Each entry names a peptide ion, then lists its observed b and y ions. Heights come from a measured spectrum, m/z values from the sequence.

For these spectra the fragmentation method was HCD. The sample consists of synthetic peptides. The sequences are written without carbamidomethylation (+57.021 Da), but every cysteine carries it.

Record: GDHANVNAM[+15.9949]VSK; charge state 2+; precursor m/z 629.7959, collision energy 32
147.113;22.1 y1+
234.145;60.4 y2+
310.115;100.0 b3+
333.213;26.1 y3+
354.657;1.7 b7++
381.152;42.3 b4+
390.175;15.4 b8++
463.693;10.0 b9++
480.249;8.4 y4+
495.195;24.3 b5+
543.772;61.8 y10++
551.286;10.9 y5+
594.263;24.1 b6+
665.329;26.4 y6+
708.306;10.1 b7+
764.397;17.1 y7+
779.343;23.8 b8+
878.440;50.7 y8+
926.378;24.4 b9+
949.477;45.8 y9+
1025.447;8.2 b10+
1112.479;2.1 b11+

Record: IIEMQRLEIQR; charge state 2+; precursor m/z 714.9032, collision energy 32
175.119;100.0 y1+
227.175;44.3 b2+
303.178;14.8 y2+
356.218;26.4 b3+
416.262;49.2 y3+
537.298;76.5 y8++
545.304;14.7 y4+
601.819;6.2 y9++
658.388;35.7 y5+
771.418;8.4 b6+
1013.545;57.9 b8+
1126.629;16.5 b9+
1254.688;32.3 b10+

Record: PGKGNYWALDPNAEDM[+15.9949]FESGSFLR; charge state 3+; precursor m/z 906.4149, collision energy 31
175.119;30.0 y1+
283.176;21.9 b3+
288.203;8.6 y2+
340.198;4.8 b4+
435.271;10.7 y3+
437.714;8.8 b8++
454.241;13.0 b5+
522.303;12.6 y4+
551.769;17.4 b10++
579.325;36.3 y5+
617.304;28.2 b6+
666.357;99.0 y6+
692.836;8.2 b13++
757.357;5.4 b14++
795.400;93.8 y7+
803.383;35.6 b7+
808.357;52.0 y14++
814.871;9.6 b15++
874.421;36.6 b8+
942.468;86.9 y8+
987.505;37.1 b9+
1089.503;29.6 y9+
1102.532;100.0 b10+
1204.530;37.5 y10+
1313.627;6.6 b12+
1333.573;30.2 y11+
1384.664;7.0 b13+
1404.610;17.5 y12+
1513.707;7.1 b14+
1615.706;10.5 y14+

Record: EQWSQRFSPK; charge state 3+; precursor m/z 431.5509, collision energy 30
147.113;6.0 y1+
244.166;26.8 y2+
258.108;2.9 b2+
317.687;5.8 y5++
331.198;4.6 y3+
381.716;12.7 y6++
425.233;100.0 y7++
478.266;2.6 y4+
518.272;62.0 y8++
582.301;1.4 y9++
762.426;4.1 y6+
849.458;12.5 y7+

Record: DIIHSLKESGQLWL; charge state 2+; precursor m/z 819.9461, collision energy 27
132.102;2.5 y1+
229.118;15.3 b2+
318.181;59.8 y2+
342.202;2.6 b3+
431.265;6.4 y3+
479.261;25.7 b4+
566.293;15.8 b5+
604.817;20.4 b11++
649.349;35.6 y11++
661.359;88.8 b12++
679.377;15.6 b6+
705.891;15.8 y12++
754.399;100.0 b13++
807.472;10.9 b7+
936.515;7.0 b8+
960.515;5.9 y8+
1023.547;9.6 b9+
1073.599;6.6 y9+
1160.631;17.2 y10+
1208.627;18.1 b11+
1297.690;7.6 y11+
1321.711;33.3 b12+

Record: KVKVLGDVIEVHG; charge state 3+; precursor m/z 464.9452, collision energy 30
213.098;88.7 y2+
228.171;11.2 b2+
277.650;20.3 y5++
284.713;3.9 b5++
312.167;36.2 y3+
313.223;1.3 b6++
327.184;6.6 y6++
356.266;4.2 b3+
370.737;34.0 b7++
420.271;11.2 b8++
441.209;61.3 y4+
455.334;7.6 b4+
476.813;3.3 b9++
541.334;8.1 b10++
554.293;100.0 y5+
568.418;6.0 b5+
583.332;10.3 y11++
590.869;2.5 b11++
625.440;5.9 b6+
632.867;13.2 y12++
653.362;17.2 y6+
740.466;27.9 b7+
768.389;6.9 y7+
825.410;17.6 y8+
839.535;20.9 b8+
938.494;4.5 y9+
952.619;1.2 b9+
1037.563;3.6 y10+
1081.662;4.0 b10+

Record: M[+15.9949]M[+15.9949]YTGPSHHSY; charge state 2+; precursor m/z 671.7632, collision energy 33
182.081;5.8 y1+
269.113;15.1 y2+
295.078;80.2 b2+
392.672;6.2 y7++
406.172;52.6 y3+
443.196;6.6 y8++
458.141;21.3 b3+
524.728;8.8 y9++
537.710;13.6 b9++
543.231;18.4 y4+
559.189;10.2 b4+
581.226;13.9 b10++
630.263;11.0 y5+
727.316;40.6 y6+
784.337;89.7 y7+
885.385;100.0 y8+
937.354;7.9 b8+
1048.448;85.8 y9+

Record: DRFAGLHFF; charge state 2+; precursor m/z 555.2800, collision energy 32
166.086;6.8 y1+
272.135;2.0 b2+
313.155;18.5 y2+
399.206;64.9 b7++
450.214;5.0 y3+
472.741;11.0 b8++
490.241;1.7 b4+
497.767;5.1 y8++
547.262;7.4 b5+
660.346;100.0 b6+
797.405;34.0 b7+

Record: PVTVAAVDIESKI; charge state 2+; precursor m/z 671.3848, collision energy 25
132.102;6.6 y1+
197.128;74.4 b2+
260.197;9.6 y2+
298.176;47.8 b3+
347.229;16.1 y3+
397.245;28.5 b4+
468.282;29.7 b5+
476.271;10.3 y4+
539.319;21.9 b6+
589.356;11.8 y5+
605.838;26.6 b12++
638.387;17.7 b7+
704.383;21.4 y6+
753.414;10.2 b8+
803.451;24.2 y7+
866.498;8.6 b9+
874.488;46.7 y8+
945.525;67.6 y9+
995.541;10.4 b10+
1044.594;33.3 y10+
1082.573;4.4 b11+
1145.641;100.0 y11+
1210.668;3.5 b12+
1244.710;7.6 y12+

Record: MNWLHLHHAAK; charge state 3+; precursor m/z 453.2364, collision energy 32
147.113;100.0 y1+
213.627;8.6 y4++
218.150;37.7 y2+
246.091;41.5 b2+
282.156;9.7 y5++
289.187;26.4 y3+
338.698;13.3 y6++
407.228;92.4 y7++
426.246;55.2 y4+
463.770;58.6 y8++
535.261;15.7 b8++
556.809;64.8 y9++
563.305;60.4 y5+
613.831;94.5 y10++
676.389;39.0 y6+
813.448;38.8 y7+
926.532;18.4 y8+

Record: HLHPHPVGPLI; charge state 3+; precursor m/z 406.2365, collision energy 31
132.102;58.0 y1+
251.150;33.4 b2+
311.664;66.0 b5++
360.190;9.9 b6++
388.209;14.1 b3+
409.725;16.6 b7++
438.235;100.0 b8++
485.262;5.1 b4+
486.762;6.6 b9++
622.321;52.4 b5+
875.464;11.5 b8+